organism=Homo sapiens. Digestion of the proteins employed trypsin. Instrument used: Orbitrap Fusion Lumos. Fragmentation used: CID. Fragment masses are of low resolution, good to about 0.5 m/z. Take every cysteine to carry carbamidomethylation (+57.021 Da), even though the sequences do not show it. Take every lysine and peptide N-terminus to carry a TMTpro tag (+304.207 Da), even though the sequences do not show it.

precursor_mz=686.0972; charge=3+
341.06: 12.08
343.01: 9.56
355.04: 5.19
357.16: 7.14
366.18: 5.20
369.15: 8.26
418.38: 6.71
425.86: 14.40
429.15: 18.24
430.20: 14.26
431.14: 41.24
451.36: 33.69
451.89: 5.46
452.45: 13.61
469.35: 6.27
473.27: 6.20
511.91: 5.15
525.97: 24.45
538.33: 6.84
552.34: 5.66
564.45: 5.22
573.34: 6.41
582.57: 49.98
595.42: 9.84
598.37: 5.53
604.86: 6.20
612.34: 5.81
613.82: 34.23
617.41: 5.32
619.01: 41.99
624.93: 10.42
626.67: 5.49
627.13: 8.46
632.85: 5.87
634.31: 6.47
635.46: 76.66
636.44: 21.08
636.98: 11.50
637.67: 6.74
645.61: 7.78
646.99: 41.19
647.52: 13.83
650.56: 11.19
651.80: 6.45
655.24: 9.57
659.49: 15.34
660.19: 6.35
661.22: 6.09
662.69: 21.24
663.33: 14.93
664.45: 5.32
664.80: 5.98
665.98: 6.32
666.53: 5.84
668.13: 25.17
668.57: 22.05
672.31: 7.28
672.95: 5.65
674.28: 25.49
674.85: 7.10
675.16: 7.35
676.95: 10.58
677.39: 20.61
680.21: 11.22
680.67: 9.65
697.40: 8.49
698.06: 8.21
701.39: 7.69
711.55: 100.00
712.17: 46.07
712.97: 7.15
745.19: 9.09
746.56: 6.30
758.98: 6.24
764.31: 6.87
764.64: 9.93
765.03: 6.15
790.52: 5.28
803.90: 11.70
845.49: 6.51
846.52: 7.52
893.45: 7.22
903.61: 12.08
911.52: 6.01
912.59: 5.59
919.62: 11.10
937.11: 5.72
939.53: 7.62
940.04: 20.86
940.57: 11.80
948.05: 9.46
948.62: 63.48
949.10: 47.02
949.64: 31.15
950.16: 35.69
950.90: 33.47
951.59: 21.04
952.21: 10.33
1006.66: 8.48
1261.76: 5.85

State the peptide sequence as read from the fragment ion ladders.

From precursor m/z 686.0972 and charge 3+, the neutral mass comes to 2055.270 Da.

The y-ion series, read from the C-terminus, with a start of 19.018 (water plus a proton):
y1 451.36: +432.34 = K(+304.21)
y2 538.33: +86.97 = S
y3 635.46: +97.13 = P
y4 764.64: +129.18 = E
y5 893.45: +128.81 = E
y6 1006.66: +113.21 = L/I
From the final y ion to the full peptide (MH+): 1049.62 = a gap that this step does not resolve

Putting the steps together: <gap 1049.62>LEEPSK. This is not a full sequence. Each L may be isoleucine.

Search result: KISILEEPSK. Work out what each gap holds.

The gap of 1049.62 is (tmtpro)-K(tmtpro)ISI, calculated 1049.709.
The whole peptide comes to 2055.276 Da, against 2055.270 measured.

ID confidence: high
Annotation: 451.36 -> y1 | 538.33 -> y2 | 635.46 -> y3 | 764.64 -> y4 | 893.45 -> y5 | 1006.66 -> y6 | 425.86 -> b2++ | 525.97 -> b4++ | 582.57 -> b5++ | 646.99 -> b6++ | 711.55 -> b7++ | 803.90 -> b9++ | 617.41 -> y3-H2O | 919.62 -> b3-H2O | 680.21 -> p-H2O+++ | 636.44 -> y3 M+1